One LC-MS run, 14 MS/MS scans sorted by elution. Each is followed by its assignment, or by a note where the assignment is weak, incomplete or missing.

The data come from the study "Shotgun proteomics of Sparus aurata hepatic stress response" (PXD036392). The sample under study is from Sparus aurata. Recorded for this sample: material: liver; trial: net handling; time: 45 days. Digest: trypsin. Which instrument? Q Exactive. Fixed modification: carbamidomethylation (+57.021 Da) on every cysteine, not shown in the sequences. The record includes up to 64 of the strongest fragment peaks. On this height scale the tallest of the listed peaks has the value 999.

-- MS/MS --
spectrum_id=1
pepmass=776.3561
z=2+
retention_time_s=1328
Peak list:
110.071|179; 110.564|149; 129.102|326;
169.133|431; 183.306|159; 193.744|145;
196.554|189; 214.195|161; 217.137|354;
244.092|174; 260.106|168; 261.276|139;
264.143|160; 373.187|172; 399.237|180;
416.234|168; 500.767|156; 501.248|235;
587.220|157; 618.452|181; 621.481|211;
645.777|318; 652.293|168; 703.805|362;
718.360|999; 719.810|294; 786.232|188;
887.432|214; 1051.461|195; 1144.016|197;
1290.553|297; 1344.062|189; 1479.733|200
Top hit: IMQQMSDHRYDK
Confidence: 0.90
Other candidates: none found
Formula: C64H102N20O21S2; Mass error: +0.4 ppm; From protein: Dimethylarginine dimethylaminohydrolase 1 (DDAH1, A0A671Y2H0); Protein positions: 197-208
Peak annotations:
| m/z | ion |
|---|---|
| 110.071 | Imm-H |
| 129.102 | y1-H2O |
| 217.137 | a2 |
| 373.187 | b3 |
| 501.248 | b4 |
| 645.777 | b10(2+) |
| 718.360 | y5 |
| 719.810 | y11(2+) |
| 1051.461 | y8 |
| 1290.553 | b10 |

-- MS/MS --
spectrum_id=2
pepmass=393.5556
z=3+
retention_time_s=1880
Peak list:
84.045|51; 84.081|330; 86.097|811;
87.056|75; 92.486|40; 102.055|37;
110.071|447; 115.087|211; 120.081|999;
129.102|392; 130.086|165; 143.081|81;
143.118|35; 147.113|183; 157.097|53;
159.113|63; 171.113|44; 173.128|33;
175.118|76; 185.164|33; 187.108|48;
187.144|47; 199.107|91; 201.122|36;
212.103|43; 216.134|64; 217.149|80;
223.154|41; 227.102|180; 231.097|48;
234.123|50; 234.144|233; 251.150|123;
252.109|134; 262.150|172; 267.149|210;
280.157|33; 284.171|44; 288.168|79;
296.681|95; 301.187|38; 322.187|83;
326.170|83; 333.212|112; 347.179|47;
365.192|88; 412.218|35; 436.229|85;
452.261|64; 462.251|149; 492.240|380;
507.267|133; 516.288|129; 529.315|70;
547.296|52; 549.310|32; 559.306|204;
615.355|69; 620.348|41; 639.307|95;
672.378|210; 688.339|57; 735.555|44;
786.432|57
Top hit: AALHNLPEVSK
Confidence: 0.99
Other candidates: none found
Formula: C52H87N15O16; Mass error: -0.5 ppm; From protein: Glycine N-methyltransferase (GNMT, A0A671WPK4); Protein positions: 230-240
Peak annotations:
| m/z | ion |
|---|---|
| 84.045 | Imm-E-H2O |
| 84.081 | Imm-K-NH3 |
| 86.097 | Imm-L/I |
| 87.056 | Imm-N |
| 102.055 | Imm-E |
| 110.071 | Imm-H |
| 115.087 | a2 |
| 129.102 | y1-H2O |
| 130.086 | y1-NH3 |
| 143.081 | b2 |
| 147.113 | y1 |
| 216.134 | y2-H2O |
| 234.144 | y2 |
| 280.157 | y5(2+) |
| 322.187 | int(ALH) |
| 326.170 | int(PEV) |
| 333.212 | y3 |
| 365.192 | int(LHN) |
| 436.229 | int(ALHN) |
| 462.251 | y4 |
| 507.267 | b5 |
| 559.306 | y5 |
| 620.348 | b6 |
| 786.432 | y7 |

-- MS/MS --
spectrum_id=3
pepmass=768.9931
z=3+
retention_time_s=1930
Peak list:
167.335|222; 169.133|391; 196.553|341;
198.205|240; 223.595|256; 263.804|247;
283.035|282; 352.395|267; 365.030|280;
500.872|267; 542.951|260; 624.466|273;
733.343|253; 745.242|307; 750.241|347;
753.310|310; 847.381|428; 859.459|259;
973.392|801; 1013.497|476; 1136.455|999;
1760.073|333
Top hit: GYVGNHCGQPVCENGCLNGGR
Confidence: 0.60
Other candidates: something else, probability 0.40
Peak annotations:
| m/z | ion |
|---|---|
| 733.343 | y7 |
| 847.381 | y8 |
| 973.392 | b9 |
| 1136.455 | y10 |

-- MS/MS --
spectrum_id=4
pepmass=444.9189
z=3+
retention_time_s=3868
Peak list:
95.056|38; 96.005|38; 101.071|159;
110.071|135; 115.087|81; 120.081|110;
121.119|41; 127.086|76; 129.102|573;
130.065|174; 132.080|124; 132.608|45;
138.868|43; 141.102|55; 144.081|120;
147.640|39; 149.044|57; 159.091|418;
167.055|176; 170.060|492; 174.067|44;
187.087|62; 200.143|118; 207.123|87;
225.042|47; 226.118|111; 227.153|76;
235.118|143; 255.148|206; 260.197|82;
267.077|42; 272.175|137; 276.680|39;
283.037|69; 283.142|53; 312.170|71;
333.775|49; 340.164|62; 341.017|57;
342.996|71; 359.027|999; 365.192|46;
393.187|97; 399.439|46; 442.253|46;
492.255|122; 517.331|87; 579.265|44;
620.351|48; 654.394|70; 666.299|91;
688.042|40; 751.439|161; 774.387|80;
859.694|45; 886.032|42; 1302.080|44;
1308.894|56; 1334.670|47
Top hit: WLGPQPHSAVKL
Confidence: 0.90
Other candidates: none found
Formula: C63H97N17O15; Mass error: -0.1 ppm; From protein: Glutathione S-transferase kappa (gstk1, A0A671WAQ9); Protein positions: 216-227
Peak annotations:
| m/z | ion |
|---|---|
| 101.071 | Imm-Q |
| 110.071 | Imm-H |
| 159.091 | Imm-W |
| 260.197 | y2 |
| 272.175 | a2 |
| 517.331 | y5 |
| 654.394 | y6 |
| 751.439 | y7 |

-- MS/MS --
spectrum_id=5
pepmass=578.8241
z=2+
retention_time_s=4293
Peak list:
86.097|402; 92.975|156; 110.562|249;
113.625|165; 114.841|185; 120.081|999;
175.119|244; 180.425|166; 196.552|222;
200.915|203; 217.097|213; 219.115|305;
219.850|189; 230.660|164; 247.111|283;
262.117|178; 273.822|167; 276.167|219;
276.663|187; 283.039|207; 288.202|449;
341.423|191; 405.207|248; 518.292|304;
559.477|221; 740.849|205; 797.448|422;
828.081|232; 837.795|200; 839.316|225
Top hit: M(+15.99)VIPVESPIR
Confidence: 0.90
Other candidates: none found
Formula: C51H89N13O15S; Mass error: +1.3 ppm
Peak annotations:
| m/z | ion |
|---|---|
| 86.097 | Imm-L/I |
| 175.119 | y1 |
| 219.115 | a2 |
| 247.111 | b2 |
| 288.202 | y2 |
| 797.448 | y7 |

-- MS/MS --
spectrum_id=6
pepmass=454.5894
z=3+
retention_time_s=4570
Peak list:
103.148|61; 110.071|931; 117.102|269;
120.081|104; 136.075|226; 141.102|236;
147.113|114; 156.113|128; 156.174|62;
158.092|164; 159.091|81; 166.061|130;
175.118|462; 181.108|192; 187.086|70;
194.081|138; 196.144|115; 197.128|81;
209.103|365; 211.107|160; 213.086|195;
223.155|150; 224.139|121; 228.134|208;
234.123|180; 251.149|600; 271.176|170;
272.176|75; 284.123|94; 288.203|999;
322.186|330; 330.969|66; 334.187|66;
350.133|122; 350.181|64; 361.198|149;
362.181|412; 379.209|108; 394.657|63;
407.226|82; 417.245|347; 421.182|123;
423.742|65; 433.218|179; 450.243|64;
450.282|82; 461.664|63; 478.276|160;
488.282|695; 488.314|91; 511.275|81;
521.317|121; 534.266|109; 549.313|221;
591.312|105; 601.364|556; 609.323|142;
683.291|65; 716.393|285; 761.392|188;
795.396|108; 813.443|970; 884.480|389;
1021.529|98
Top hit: VQLHAPDLAELR
Confidence: 0.99
Other candidates: none found
Formula: C60H100N18O18; Mass error: +0.1 ppm; From protein: Chromosome 11 open reading frame 54 (C11orf54, A0A671U1P1); Protein positions: 10-21
Peak annotations:
| m/z | ion |
|---|---|
| 110.071 | Imm-H |
| 158.092 | y1-NH3 |
| 175.118 | y1 |
| 181.108 | int(HA-CO) |
| 209.103 | int(HA) |
| 211.107 | b2-NH3 |
| 213.086 | int(PD) |
| 223.155 | int(LH-CO) |
| 228.134 | b2 |
| 251.149 | int(LH) |
| 271.176 | y2-NH3 |
| 284.123 | int(APD) |
| 288.203 | y2 |
| 322.186 | int(LHA) |
| 379.209 | int(QLH) |
| 407.226 | y7(2+) |
| 417.245 | y3 |
| 421.182 | int(HAPD) |
| 450.243 | int(QLHA) |
| 450.282 | a4 |
| 478.276 | b4 |
| 488.282 | y4 |
| 511.275 | y9(2+) |
| 521.317 | a5 |
| 549.313 | b5 |
| 601.364 | y5 |
| 716.393 | y6 |
| 761.392 | b7 |
| 813.443 | y7 |
| 884.480 | y8 |

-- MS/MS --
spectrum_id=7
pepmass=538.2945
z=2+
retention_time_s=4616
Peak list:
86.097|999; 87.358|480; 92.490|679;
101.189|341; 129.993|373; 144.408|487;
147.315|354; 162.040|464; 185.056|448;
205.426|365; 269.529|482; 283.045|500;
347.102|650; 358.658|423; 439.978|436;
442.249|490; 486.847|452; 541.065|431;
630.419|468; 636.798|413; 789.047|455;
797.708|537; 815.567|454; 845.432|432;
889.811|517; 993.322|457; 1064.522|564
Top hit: CDAVGISLIK
Confidence: 0.60
Other candidates: something else, probability 0.40
Peak annotations:
| m/z | ion |
|---|---|
| 86.097 | Imm-L/I |
| 347.102 | b3 |
| 630.419 | y6 |

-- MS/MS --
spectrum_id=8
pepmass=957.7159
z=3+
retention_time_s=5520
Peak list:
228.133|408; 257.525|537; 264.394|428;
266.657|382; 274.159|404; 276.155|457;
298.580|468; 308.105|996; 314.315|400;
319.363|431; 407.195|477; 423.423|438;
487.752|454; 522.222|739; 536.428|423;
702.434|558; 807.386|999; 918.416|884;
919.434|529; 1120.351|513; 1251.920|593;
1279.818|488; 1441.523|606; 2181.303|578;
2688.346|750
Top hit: FCPASHCCMENGPDCIQSVVDMEK
Confidence: 0.60
Other candidates: something else, probability 0.40
Peak annotations:
| m/z | ion |
|---|---|
| 276.155 | y2 |
| 308.105 | b2 |
| 407.195 | y3 |
| 522.222 | y4 |
| 807.386 | y7 |
| 918.416 | y8-NH3 |

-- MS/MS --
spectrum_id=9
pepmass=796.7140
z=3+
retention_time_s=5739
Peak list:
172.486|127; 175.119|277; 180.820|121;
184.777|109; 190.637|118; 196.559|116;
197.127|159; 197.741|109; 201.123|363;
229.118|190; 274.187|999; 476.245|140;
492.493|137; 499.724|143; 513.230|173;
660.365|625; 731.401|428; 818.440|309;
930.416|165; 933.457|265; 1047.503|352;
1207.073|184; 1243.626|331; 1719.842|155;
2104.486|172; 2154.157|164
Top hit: DLSSDGNQLQSPVNDSAALSDVR
Confidence: 0.99
Other candidates: none found
Formula: C96H158N30O41; Mass error: +0.0 ppm; From protein: Cordon-bleu WH2 repeat protein like 1 (COBLL1, A0A671XJD6); Protein positions: 489-511
Peak annotations:
| m/z | ion |
|---|---|
| 175.119 | y1 |
| 197.127 | int(PV) |
| 201.123 | a2 |
| 229.118 | b2 |
| 274.187 | y2 |
| 476.245 | y4 |
| 513.230 | int(PVNDS) |
| 660.365 | y6 |
| 731.401 | y7 |
| 818.440 | y8 |
| 930.416 | b9 |
| 933.457 | y9 |
| 1047.503 | y10 |
| 1243.626 | y12 |

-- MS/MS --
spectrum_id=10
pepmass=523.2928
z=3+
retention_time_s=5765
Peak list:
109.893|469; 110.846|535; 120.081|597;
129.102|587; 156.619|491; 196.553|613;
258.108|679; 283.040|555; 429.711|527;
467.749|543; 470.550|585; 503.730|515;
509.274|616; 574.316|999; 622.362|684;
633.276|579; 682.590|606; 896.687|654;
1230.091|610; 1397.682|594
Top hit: KHGSVIMAAVGEAIGK
Confidence: 0.60
Other candidates: something else, probability 0.40
Peak annotations:
| m/z | ion |
|---|---|
| 129.102 | y1-H2O |
| 509.274 | b5 |
| 574.316 | y6 |
| 622.362 | b6 |

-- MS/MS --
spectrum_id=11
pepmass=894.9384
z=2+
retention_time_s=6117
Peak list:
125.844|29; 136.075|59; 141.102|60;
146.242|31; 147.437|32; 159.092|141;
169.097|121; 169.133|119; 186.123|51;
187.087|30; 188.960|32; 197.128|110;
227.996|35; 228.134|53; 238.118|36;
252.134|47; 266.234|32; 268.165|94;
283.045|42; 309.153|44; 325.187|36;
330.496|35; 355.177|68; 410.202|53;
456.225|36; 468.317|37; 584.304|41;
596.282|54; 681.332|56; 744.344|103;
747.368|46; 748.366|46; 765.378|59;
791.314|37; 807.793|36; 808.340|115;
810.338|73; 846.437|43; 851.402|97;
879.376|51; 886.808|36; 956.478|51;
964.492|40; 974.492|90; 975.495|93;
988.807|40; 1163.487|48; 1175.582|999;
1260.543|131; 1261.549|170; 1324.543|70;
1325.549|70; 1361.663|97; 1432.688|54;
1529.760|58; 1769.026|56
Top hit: TSAPAWPNLSSVCVSGR
Confidence: 0.90
Other candidates: none found
Formula: C76H121N23O25S; Mass error: -0.1 ppm; From protein: Triokinase/FMN cyclase (TKFC, A0A671VJH6); Protein positions: 332-348
Peak annotations:
| m/z | ion |
|---|---|
| 159.092 | Imm-W |
| 325.187 | int(PNL) |
| 355.177 | int(PAW) |
| 410.202 | b5-H2O |
| 596.282 | b6-H2O |
| 681.332 | y12(2+) |
| 765.378 | y14(2+) |
| 851.402 | y8 |
| 964.492 | y9 |
| 1175.582 | y11 |
| 1361.663 | y12 |
| 1432.688 | y13 |
| 1529.760 | y14 |

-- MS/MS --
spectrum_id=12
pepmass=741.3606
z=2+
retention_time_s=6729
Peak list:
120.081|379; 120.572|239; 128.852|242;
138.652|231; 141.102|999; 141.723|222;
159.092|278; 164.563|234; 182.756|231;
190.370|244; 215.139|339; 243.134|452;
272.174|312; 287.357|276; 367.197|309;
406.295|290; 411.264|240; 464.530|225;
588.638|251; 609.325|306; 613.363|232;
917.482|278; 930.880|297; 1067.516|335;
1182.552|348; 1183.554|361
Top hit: IWDSEELLEGYK
Confidence: 0.90
Other candidates: none found
Formula: C68H100N14O23; Mass error: -1.3 ppm; From protein: Asparagine--tRNA ligase, cytoplasmic (NARS1, A0A671V220); Protein positions: 508-519
Peak annotations:
| m/z | ion |
|---|---|
| 159.092 | Imm-W |
| 272.174 | a2 |
| 367.197 | y3 |
| 609.325 | y5 |
| 1067.516 | y9 |
| 1182.552 | y10 |
| 1183.554 | y10 iso1 |

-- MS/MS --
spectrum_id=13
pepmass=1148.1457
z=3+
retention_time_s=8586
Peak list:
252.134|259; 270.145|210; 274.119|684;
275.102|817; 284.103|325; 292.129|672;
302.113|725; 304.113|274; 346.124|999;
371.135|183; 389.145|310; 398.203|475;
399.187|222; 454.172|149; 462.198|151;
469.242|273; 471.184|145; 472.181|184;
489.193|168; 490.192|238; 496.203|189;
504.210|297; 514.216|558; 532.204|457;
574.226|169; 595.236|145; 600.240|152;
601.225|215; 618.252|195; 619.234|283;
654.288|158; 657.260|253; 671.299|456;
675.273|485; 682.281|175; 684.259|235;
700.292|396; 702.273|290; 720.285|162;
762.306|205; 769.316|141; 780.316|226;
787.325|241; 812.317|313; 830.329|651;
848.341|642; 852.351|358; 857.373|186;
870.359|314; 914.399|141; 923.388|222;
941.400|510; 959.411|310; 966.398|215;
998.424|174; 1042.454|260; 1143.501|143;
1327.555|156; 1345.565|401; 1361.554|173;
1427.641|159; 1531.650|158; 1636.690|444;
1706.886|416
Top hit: TEDWSTQPATEDWSTAPTAQASDWGGATSDWS
Confidence: 0.90
Other candidates: none found
Formula: C148H204N38O58; Mass error: -0.8 ppm; From protein: Small ribosomal subunit protein uS2 (rpsa, Q4QY71); Protein positions: 273-304
Peak annotations:
| m/z | ion |
|---|---|
| 252.134 | int(PAT-H2O) |
| 270.145 | int(PAT) |
| 274.119 | y2-H2O |
| 292.129 | y2 |
| 304.113 | int(TSD) |
| 346.124 | b3 |
| 389.145 | y3-H2O |
| 398.203 | int(TQPA) |
| 399.187 | int(PATE) |
| 469.242 | int(PTAQA) |
| 490.192 | int(DWST) |
| 504.210 | a4 |
| 514.216 | int(PATED) |
| 532.204 | b4 |
| 595.236 | y5 |
| 601.225 | b5-H2O |
| 619.234 | b5 |
| 700.292 | int(PATEDW) |
| 702.273 | b6-H2O |
| 720.285 | b6 |
| 762.306 | y8-H2O |
| 780.316 | y8 |
| 830.329 | b7-H2O |
| 848.341 | b7 |
| 966.398 | y9 |
| 998.424 | b9-H2O |
| 1361.554 | b12 |
| 1636.690 | y16 |

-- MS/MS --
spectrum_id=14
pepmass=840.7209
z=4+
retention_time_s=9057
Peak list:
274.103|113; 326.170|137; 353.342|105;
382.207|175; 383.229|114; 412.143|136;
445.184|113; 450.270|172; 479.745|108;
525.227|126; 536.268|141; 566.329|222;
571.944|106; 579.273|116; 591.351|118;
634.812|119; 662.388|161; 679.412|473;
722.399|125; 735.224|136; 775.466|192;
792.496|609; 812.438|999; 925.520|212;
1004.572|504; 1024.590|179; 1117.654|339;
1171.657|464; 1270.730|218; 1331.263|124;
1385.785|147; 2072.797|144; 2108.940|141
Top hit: LPANVLAIPDLVEASSSADILVFVIPHQFVGK
Confidence: 0.90
Other candidates: none found
Formula: C157H251N37O44; Mass error: +0.1 ppm; From protein: Glycerol-3-phosphate dehydrogenase [NAD(+)] (GPD1, A0A671W6R1); Protein positions: 70-101
Peak annotations:
| m/z | ion |
|---|---|
| 274.103 | int(SAD) |
| 326.170 | int(IPD) |
| 382.207 | int(PANV) |
| 450.270 | y4 |
| 566.329 | int(PANVLA) |
| 591.351 | b6-NH3 |
| 662.388 | b7-NH3 |
| 679.412 | b7 |
| 775.466 | b8-NH3 |
| 792.496 | b8 |
| 812.438 | y7 |
| 925.520 | y8 |
| 1004.572 | b10 |
| 1024.590 | y9 |
| 1117.654 | b11 |
| 1171.657 | y10 |
| 1270.730 | y11 |